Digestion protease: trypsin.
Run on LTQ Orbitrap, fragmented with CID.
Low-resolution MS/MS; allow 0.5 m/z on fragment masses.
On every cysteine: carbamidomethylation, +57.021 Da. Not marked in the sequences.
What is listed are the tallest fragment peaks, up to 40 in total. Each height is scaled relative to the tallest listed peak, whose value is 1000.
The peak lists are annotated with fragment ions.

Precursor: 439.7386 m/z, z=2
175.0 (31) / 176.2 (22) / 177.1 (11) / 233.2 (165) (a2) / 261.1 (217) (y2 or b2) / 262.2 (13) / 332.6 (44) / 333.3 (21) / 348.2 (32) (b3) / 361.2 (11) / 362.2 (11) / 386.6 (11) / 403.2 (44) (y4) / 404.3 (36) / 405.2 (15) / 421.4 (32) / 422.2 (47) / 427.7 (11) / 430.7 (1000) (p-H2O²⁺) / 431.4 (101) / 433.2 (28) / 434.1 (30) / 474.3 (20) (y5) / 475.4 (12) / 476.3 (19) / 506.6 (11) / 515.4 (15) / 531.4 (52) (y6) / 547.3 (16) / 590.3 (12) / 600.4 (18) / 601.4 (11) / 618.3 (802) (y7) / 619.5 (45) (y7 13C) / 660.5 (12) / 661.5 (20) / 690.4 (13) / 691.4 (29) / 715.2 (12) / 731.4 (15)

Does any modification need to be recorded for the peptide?
None.

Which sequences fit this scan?
FLSGAAANK (0.99)

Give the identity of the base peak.
The ion p-H2O²⁺ accounts for m/z 430.7: the whole peptide after loss of water.